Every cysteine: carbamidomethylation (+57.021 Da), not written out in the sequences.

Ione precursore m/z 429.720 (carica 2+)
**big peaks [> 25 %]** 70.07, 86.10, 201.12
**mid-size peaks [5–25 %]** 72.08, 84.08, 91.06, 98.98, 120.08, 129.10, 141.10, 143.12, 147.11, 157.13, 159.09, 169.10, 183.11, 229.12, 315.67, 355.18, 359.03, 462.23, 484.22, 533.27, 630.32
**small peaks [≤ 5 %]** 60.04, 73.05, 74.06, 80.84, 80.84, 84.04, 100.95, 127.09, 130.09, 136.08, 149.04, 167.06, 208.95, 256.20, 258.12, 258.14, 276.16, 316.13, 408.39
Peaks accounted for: 147.11 -> y1 +K, 276.16 -> y2 +E, 462.23 -> y3 +W, 533.27 -> y4 +A, 630.32 -> y5 +P, 315.67 -> y5^2+, 229.12 -> b2 +LD, 129.10 -> y1-18, 130.09 -> y1-17, 258.14 -> y2-18, 201.12 -> a2, 141.10 -> PA-28 internal, 169.10 -> PA internal, 258.12 -> AW internal, 316.13 -> WE internal, 355.18 -> PAW internal, 484.22 -> PAWE internal, 70.07 -> Imm-P, 84.04 -> Imm-E-18, 84.08 -> Imm-K-17, 86.10 -> Imm-L/I, 159.09 -> Imm-W
Sequence: LDPAWEK
ID confidence: 99%
Alternative assignments: none found
Modifications: none | Calculated mass: 857.4283 Da | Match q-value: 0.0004

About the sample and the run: The sample was sourced from Homo sapiens. Recorded for this sample: material: neutrophil extracellular trap proteins (nuclease-released); treatment: PMA (phorbol 12-myristate 13-acetate); dose: 50 nM; time: 4 h stimulation; medium: RPMI 1640 with 2% human AB serum. Proteolysis: trypsin. Acquisition instrument: Q Exactive.